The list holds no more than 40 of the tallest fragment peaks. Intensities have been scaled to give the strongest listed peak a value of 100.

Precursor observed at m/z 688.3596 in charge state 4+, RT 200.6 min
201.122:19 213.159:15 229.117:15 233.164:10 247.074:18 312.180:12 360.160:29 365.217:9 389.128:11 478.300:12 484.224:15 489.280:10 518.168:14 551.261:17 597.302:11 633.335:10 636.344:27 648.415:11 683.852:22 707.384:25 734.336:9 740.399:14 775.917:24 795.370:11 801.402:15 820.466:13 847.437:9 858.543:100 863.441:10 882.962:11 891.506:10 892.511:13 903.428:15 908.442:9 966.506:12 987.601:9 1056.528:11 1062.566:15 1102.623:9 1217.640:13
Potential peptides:
1) VETK(cam)NTAGQDVALTAEVQQLLGDHR: 25%
2) (cam)-VETKNTAGQDVALTAEVQQLLGDHR: 5%
3) anything else: 70%
These differ only in where the modification sits.
Peaks accounted for for the leading candidate: 201.122 a2; 229.117 b2; 312.180 y2; 484.224 y4; 551.261 b10²⁺; 597.302 y5; 633.335 y11²⁺; 683.852 y12²⁺; 740.399 y13²⁺; 775.917 y14²⁺; 801.402 b7; 882.962 y16²⁺; 966.506 y8

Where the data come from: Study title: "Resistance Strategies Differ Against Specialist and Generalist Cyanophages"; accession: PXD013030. Experimental condition: organism: Synechococcus; treatment: cyanophage infection. Digestion was done with trypsin. Instrument: Q Exactive, HCD.